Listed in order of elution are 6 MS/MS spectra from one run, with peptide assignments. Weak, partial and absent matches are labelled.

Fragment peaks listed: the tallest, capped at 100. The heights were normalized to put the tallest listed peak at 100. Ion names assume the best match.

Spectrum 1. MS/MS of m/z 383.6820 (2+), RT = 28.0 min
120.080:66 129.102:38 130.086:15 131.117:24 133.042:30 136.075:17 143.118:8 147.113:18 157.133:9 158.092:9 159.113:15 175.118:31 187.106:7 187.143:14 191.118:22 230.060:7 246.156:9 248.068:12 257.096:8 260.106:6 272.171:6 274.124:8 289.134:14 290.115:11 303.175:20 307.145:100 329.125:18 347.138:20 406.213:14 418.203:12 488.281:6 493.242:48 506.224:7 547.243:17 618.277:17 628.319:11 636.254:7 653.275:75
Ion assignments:
m/z 120.080: Imm-F
m/z 158.092: y1-NH3
m/z 175.118: y1
m/z 191.118: a2
m/z 246.156: y2
m/z 274.124: y5++
m/z 303.175: y3
m/z 418.203: y4
m/z 547.243: y5
m/z 618.277: y6
Interpretation: FAEDGAR picked at isotope +1 [confident]
Intensity explained: 27%
Cleavages seen: 6 of 6
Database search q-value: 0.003
Observed mass: 765.349 Da (M+1 peak)

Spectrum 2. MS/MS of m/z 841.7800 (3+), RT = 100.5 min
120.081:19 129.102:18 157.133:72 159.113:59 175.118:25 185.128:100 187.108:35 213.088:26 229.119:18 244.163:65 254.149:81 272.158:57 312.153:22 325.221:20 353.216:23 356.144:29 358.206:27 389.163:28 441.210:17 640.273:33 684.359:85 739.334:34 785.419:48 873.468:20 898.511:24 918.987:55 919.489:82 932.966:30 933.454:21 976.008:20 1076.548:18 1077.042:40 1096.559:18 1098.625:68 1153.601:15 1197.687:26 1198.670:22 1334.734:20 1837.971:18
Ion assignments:
m/z 120.081: Imm-F
m/z 129.102: y1-H2O
m/z 157.133: a2
m/z 159.113: internal SV-CO
m/z 185.128: b2
m/z 187.108: internal SV
m/z 229.119: internal DI
m/z 244.163: y2
m/z 254.149: b3-H2O
m/z 272.158: b3
m/z 353.216: b4-H2O
m/z 356.144: internal PEE
m/z 358.206: y3
m/z 389.163: internal SVSD
m/z 441.210: internal PTQN
m/z 640.273: internal PEEFH
m/z 684.359: y6
m/z 785.419: y7
m/z 898.511: y8
m/z 918.987: y16++
m/z 919.489: y16++ iso1
m/z 1076.548: y19++
m/z 1077.042: y19++ iso1
m/z 1098.625: y10
m/z 1197.687: y11
m/z 1334.734: y12
Interpretation: IASVSDIPEEFHVSLLTPTQNPK picked at isotope +1 [confident]
Intensity explained: 80%
Cleavages seen: 12 of 22
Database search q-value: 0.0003
Observed mass: 2522.318 Da (M+1 peak)

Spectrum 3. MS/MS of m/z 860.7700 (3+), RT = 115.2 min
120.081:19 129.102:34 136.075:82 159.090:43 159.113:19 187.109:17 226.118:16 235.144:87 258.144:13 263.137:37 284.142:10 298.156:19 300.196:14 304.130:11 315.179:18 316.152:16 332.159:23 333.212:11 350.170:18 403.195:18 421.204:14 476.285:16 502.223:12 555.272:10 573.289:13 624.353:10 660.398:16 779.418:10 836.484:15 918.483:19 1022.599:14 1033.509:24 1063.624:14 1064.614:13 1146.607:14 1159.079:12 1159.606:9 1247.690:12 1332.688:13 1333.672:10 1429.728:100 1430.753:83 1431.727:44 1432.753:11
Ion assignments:
m/z 136.075: Imm-Y
m/z 159.090: Imm-W
m/z 159.113: internal VS-CO
m/z 187.109: internal VS
m/z 235.144: a2
m/z 258.144: internal SAV
m/z 263.137: b2
m/z 315.179: internal WK
m/z 332.159: b3-H2O
m/z 350.170: b3
m/z 403.195: b4-H2O
m/z 421.204: b4
m/z 476.285: y4
m/z 660.398: y6
m/z 779.418: y13++
m/z 918.483: y8
m/z 1033.509: y9
m/z 1146.607: y10
m/z 1332.688: y11
m/z 1429.728: y12
m/z 1432.753: b12
Interpretation: VYSAVSDLWKPWLDEEAISTLR picked at isotope +2 [confident]
Intensity explained: 59%
Cleavages seen: 11 of 21
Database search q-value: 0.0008
Observed mass: 2579.288 Da (M+2 peak)

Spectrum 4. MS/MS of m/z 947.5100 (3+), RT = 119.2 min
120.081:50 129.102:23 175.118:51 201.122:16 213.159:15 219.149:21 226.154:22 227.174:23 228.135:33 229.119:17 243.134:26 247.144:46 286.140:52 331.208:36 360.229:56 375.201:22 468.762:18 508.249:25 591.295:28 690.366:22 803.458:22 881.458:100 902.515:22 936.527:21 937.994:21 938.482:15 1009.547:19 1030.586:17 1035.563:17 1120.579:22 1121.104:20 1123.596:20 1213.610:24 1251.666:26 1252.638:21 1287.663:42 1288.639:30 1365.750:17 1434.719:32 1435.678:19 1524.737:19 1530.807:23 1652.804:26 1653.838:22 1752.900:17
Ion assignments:
m/z 129.102: y1-H2O
m/z 468.762: b10++
m/z 591.295: y5
m/z 690.366: y6
m/z 803.458: y7
m/z 902.515: y8
m/z 936.527: b10
m/z 1009.547: b21-H2O++
m/z 1030.586: y9
m/z 1035.563: b11
m/z 1287.663: b26-NH3++
m/z 1365.750: b15
m/z 1530.807: y14
Interpretation: GSPKPAVVEAVTTAGSQDIQVLVDEVTK picked at isotope +2 [probable]
Intensity explained: 23%
Cleavages seen: 9 of 27
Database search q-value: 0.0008
Observed mass: 2839.508 Da (M+2 peak)

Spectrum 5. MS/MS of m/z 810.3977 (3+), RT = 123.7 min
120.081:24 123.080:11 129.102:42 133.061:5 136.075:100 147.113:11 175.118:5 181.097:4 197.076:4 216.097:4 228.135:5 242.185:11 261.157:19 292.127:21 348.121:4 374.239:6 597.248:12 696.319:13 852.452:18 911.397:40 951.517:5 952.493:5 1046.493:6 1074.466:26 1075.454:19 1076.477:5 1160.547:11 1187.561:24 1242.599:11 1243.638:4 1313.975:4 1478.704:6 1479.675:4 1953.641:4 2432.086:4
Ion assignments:
m/z 133.061: y1
m/z 136.075: Imm-Y
m/z 216.097: internal SQ
m/z 228.135: internal QV
m/z 242.185: internal LK
m/z 261.157: y2
m/z 374.239: y3
m/z 597.248: b5
m/z 696.319: b6
m/z 852.452: y7
m/z 911.397: b8
m/z 951.517: y8
m/z 1074.466: b9
m/z 1187.561: b10
Interpretation: C[Pyro-carbamidomethyl]RAPEVSQYIYQVYDSILKN [likely]
Observed mass: 2428.171 Da

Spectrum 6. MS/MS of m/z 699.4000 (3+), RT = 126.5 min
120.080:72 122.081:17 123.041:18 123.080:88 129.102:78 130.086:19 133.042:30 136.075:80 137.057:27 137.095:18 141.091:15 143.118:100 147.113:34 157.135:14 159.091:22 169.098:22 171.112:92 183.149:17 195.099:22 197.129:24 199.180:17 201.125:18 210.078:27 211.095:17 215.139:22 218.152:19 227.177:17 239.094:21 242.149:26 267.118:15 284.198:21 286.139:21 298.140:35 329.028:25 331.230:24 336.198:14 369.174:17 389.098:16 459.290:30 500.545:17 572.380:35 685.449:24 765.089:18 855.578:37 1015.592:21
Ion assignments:
m/z 129.102: y1-H2O
m/z 130.086: y1-NH3
m/z 133.042: Imm-C(cam)
m/z 143.118: a2
m/z 147.113: y1
m/z 171.112: b2
m/z 201.125: y2-NH3
m/z 218.152: y2
m/z 284.198: b3
m/z 286.139: internal LDG
m/z 298.140: internal PAE
m/z 331.230: y3
m/z 459.290: y4
m/z 572.380: y5
m/z 685.449: y6
m/z 855.578: y8
m/z 1015.592: y9
Interpretation: AVLDGLLTPAEC[Carbamidomethyl]GLLLQLAK picked at isotope +1 [confident]
Intensity explained: 47%
Cleavages seen: 10 of 19
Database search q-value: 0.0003
Observed mass: 2095.178 Da (M+1 peak)

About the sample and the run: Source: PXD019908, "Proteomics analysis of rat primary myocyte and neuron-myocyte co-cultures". Sampled organism(s): Rattus norvegicus. Proteolysis was carried out with trypsin. The peptides were measured on Q Exactive.